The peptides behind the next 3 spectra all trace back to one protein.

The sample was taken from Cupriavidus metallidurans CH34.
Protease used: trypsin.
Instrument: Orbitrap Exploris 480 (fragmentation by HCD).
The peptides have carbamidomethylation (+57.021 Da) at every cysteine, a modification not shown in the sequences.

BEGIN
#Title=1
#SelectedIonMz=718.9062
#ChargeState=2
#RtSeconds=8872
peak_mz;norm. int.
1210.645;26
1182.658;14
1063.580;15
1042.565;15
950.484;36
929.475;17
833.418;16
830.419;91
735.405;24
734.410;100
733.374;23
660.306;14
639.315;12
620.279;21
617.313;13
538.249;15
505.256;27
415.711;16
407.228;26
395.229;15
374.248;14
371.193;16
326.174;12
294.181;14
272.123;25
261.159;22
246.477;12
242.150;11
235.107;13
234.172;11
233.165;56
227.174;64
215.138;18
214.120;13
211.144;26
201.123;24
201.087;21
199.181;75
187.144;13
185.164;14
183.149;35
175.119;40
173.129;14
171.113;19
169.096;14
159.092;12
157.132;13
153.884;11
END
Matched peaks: 199.181 is a(2); 227.174 is b(2); 294.181 is y(2); 326.174 is DPL internal; 374.248 is b(3); 395.229 is y(3); 734.410 is y(6); 950.484 is y(8); 1042.565 is b(9); 1063.580 is y(9); 1210.645 is y(10)
Possible peptides:
1) ILFITDPLETFK (99%)
Another precursor seems to contribute: AEAVVVEGVGGFIVPLDMGAAR (3+), giving 175.119 is y(1); 201.087 is b(2); 272.123 is b(3); 371.193 is b(4); 505.256 is y(5); 620.279 is y(6); 830.419 is y(8)

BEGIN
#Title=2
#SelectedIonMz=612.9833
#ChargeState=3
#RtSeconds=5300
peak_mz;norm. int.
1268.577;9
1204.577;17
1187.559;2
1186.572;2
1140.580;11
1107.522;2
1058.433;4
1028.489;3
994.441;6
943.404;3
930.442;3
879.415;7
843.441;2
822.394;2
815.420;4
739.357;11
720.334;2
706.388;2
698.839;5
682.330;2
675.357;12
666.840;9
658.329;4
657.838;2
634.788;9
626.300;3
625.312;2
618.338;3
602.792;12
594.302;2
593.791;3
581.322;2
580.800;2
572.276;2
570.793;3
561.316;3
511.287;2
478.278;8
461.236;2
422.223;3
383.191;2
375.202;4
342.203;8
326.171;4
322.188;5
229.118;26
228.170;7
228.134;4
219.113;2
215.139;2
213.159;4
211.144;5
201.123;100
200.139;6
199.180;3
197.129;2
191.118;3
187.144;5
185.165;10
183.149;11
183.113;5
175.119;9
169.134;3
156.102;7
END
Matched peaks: 175.119 is y(1); 183.149 is PL-CO internal; 185.165 is IV-CO internal; 201.123 is a(2); 211.144 is PL internal; 213.159 is IV internal; 228.170 is VK internal; 229.118 is b(2); 322.188 is y(2); 326.171 is PLD internal; 342.203 is b(3); 383.191 is PLDG internal; 478.278 is y(4); 561.316 is y(5)-CH4SO; 602.792 is y(12)-CH4SO 2+; 618.338 is y(6)-CH4SO; 625.312 is y(5); 634.788 is y(12) 2+; 666.840 is y(13)-CH4SO 2+; 675.357 is y(7)-CH4SO; 682.330 is y(6); 698.839 is y(13) 2+; 739.357 is y(7); 822.394 is y(8)-CH4SO; 879.415 is y(9)-CH4SO; 943.404 is y(9); 994.441 is y(10)-CH4SO; 1058.433 is y(10); 1107.522 is y(11)-CH4SO; 1204.577 is y(12)-CH4SO; 1268.577 is y(12)
Possible peptides:
1) DIIVKPLDGM(+15.99)GGM(+15.99)GVFR (99%)

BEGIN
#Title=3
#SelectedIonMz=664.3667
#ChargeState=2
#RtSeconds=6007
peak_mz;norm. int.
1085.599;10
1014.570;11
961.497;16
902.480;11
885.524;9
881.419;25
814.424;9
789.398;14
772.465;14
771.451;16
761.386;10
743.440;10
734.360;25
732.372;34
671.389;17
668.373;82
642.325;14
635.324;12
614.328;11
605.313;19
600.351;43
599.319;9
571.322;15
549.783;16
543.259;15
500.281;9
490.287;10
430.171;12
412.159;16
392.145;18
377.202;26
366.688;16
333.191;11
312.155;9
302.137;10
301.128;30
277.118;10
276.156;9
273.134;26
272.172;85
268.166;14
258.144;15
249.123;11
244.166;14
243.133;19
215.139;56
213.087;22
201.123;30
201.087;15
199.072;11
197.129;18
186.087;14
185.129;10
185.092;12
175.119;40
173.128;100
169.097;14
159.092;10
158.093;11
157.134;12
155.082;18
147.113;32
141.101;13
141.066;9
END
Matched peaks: 147.113 is y(1); 159.092 is imm. W; 215.139 is a(2); 243.133 is b(2); 333.191 is y(2); 600.351 is y(5); 671.389 is y(6); 885.524 is y(8); 1014.570 is y(9); 1085.599 is y(10)
Possible peptides:
1) EIAETLAPGLWK (99%)
Another precursor seems to contribute: HYEIVFIVHPDQSEQVPAM(+15.99)IER (4+), giving 175.119 is y(1); 301.128 is b(2); 430.171 is b(3); 543.259 is b(4); 642.325 is b(5); 732.372 is y(6); 789.398 is b(6); 902.480 is b(7)

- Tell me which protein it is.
  Glutathione synthetase (gshB, Q1LRU7).

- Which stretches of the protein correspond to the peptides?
  ILFITDPLETFK (3-14), DIIVKPLDGMGGMGVFR (155-171), EIAETLAPGLWK (252-263).

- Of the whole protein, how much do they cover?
  In residues: 41 of 317, or 13%.